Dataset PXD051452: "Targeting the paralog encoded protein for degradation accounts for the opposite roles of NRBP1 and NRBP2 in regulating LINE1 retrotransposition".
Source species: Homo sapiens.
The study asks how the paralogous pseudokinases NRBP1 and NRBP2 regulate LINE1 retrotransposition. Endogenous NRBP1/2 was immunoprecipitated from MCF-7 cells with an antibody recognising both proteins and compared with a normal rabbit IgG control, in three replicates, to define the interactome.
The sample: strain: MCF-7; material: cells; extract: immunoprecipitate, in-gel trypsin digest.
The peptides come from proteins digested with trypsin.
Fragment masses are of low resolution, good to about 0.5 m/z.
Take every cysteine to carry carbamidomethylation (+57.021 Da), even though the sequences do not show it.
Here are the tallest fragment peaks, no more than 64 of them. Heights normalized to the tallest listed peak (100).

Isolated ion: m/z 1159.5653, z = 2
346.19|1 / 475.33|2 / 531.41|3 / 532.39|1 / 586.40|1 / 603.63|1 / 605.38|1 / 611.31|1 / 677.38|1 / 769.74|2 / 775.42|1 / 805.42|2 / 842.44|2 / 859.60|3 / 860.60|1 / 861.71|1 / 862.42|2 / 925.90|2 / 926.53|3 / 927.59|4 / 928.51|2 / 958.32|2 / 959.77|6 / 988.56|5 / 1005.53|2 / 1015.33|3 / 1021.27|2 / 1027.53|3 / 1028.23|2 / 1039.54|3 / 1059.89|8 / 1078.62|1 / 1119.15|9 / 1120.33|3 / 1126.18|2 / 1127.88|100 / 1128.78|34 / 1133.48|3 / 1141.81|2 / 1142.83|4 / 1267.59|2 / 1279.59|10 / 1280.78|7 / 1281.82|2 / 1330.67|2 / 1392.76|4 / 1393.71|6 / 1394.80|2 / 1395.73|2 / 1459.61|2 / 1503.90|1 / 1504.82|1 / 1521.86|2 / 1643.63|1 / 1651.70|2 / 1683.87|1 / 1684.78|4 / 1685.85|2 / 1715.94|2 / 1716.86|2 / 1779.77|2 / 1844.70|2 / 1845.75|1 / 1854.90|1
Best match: AEAESM[Oxidation]YQIKYEE[Methyl]LQSLAGK
Posterior probability: 0.40
Other contenders: another sequence or form - 0.60
Ions assigned:
346.19|1 ? / 475.33|2 ? / 531.41|3 ? / 532.39|1 ? / 586.40|1 ? / 603.63|1 ? / 605.38|1 ? / 611.31|1 ? / 677.38|1 ? / 769.74|2 ? / 775.42|1 ? / 805.42|2 ? / 842.44|2 ? / 859.60|3 y8 / 860.60|1 y8 13C / 861.71|1 ? / 862.42|2 ? / 925.90|2 ? / 926.53|3 b8 / 927.59|4 ? / 928.51|2 ? / 958.32|2 ? / 959.77|6 y16++ / 988.56|5 y9 / 1005.53|2 ? / 1015.33|3 ? / 1021.27|2 ? / 1027.53|3 ? / 1028.23|2 ? / 1039.54|3 b9 / 1059.89|8 y18++ / 1078.62|1 ? / 1119.15|9 ? / 1120.33|3 ? / 1126.18|2 ? / 1127.88|100 ? / 1128.78|34 ? / 1133.48|3 y10-H2O / 1141.81|2 ? / 1142.83|4 ? / 1267.59|2 ? / 1279.59|10 y11 / 1280.78|7 y11 13C / 1281.82|2 ? / 1330.67|2 b11 / 1392.76|4 y12 / 1393.71|6 ? / 1394.80|2 ? / 1395.73|2 ? / 1459.61|2 ? / 1503.90|1 ? / 1504.82|1 ? / 1521.86|2 ? / 1643.63|1 ? / 1651.70|2 ? / 1683.87|1 ? / 1684.78|4 ? / 1685.85|2 ? / 1715.94|2 ? / 1716.86|2 ? / 1779.77|2 ? / 1844.70|2 ? / 1845.75|1 ? / 1854.90|1 ?